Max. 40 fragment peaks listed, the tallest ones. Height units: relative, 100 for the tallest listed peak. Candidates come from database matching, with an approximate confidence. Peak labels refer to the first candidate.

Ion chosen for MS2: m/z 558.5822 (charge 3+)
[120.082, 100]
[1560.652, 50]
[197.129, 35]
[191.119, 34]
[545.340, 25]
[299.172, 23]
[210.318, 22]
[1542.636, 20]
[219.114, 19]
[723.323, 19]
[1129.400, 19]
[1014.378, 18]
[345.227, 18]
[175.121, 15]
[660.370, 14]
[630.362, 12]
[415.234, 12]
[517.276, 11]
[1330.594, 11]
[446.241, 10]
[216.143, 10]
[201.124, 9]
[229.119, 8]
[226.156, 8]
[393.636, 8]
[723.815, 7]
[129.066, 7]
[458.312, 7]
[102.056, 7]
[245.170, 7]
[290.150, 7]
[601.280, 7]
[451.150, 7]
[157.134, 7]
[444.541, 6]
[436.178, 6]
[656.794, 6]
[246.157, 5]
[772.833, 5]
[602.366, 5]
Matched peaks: y1 at 175.121; y2 at 246.157; y3 at 345.227; y4 at 458.312; y5 at 545.340; y6 at 660.370; y11(2+) at 601.280; y12 at 1330.594; y13(2+) at 723.323; y14 at 1560.652; b2 at 229.119; b9 at 1014.378; b10 at 1129.400; y12-H2O(2+) at 656.794; y14-H2O at 1542.636; a2 at 201.124; int(GA) at 129.066; int(AF-CO) at 191.119; int(AF) at 219.114; Imm-E at 102.056; Imm-F at 120.082
Proposed sequence: LDDEGAFIDDSIVAR and a calcium ion in place of two protons (+37.947 Da), position not fixed by the fragments (prob. 90%)
Species: Bacillus subtilis | Measured neutral mass: 1672.725 Da

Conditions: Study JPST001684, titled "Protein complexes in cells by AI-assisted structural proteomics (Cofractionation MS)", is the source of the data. The sample analysed here came from Bacillus subtilis subsp. subtilis str. 168. Experimental condition: strain: 168. Proteins were digested with trypsin. MS used: Q Exactive.